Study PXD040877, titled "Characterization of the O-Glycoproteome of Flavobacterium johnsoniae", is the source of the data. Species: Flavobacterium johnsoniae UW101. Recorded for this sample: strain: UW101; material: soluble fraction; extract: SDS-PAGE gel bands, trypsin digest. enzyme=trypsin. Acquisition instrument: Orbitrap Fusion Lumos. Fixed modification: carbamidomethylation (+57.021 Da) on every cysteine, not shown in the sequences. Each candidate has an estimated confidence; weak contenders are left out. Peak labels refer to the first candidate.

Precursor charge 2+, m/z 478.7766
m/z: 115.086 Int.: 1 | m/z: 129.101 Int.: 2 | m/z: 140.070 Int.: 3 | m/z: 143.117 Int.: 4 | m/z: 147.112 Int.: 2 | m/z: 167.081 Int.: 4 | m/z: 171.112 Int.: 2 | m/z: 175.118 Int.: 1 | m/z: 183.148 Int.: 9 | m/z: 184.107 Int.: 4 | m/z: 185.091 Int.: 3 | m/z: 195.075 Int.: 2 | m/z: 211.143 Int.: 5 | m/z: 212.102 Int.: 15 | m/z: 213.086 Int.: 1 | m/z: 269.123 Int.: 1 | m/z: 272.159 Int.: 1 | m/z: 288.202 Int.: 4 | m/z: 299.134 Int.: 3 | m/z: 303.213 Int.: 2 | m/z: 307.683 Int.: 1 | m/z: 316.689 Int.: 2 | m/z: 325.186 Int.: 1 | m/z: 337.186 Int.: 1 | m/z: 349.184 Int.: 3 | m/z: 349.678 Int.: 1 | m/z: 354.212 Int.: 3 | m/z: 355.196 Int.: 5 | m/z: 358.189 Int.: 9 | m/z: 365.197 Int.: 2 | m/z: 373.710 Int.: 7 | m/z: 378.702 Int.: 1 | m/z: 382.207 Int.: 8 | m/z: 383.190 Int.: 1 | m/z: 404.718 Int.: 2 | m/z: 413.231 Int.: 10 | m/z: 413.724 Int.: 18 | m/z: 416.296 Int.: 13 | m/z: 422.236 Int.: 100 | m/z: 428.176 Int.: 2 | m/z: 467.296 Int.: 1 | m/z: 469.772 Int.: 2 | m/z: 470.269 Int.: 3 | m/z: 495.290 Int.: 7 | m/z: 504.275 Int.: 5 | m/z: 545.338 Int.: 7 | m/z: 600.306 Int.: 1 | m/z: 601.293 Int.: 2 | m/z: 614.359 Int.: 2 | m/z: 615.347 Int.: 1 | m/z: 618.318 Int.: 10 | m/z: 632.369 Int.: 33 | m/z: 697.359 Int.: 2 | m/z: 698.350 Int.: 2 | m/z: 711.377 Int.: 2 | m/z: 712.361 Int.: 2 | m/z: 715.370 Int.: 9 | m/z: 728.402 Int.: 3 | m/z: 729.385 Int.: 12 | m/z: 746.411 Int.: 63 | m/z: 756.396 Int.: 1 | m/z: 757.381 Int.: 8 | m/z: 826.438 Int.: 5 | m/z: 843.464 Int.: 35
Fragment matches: 147.112 y1 +K | 303.213 y2 +R | 416.296 y3 +L | 545.338 y4 +E | 632.369 y5 +S | 316.689 y5++ | 746.411 y6 +N | 373.710 y6++ | 843.464 y7 +P | 422.236 y7++ | 211.143 b2 +LP | 325.186 b3 +N | 129.101 y1-H2O | 614.359 y5-H2O | 615.347 y5-NH3 | 307.683 y5-H2O++ | 728.402 y6-H2O | 729.385 y6-NH3 | 365.197 y6-NH3++ | 826.438 y7-NH3 | 413.231 y7-H2O++ | 413.724 y7-NH3++ | 183.148 a2 | 469.772 parent-H2O++ | 470.269 parent-NH3++ | 184.107 internal PN-CO | 212.102 internal PN | 299.134 internal PNS | 428.176 internal PNSE | 697.359 internal PNSELR
Candidate sequences:
- LPNSELRK: near certain, 99%
Elemental formula: C41H73N13O13; Calculated mass: 955.5451 Da; Precursor mass error: -6.7 ppm; Intensity explained: 77%; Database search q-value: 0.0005; Protein match: SusC-like TonB-dependent receptor (Fjoh_0403, A5FMY7); Residues: 391-398; Species: Flavobacterium johnsoniae; Neutral mass: 955.539 Da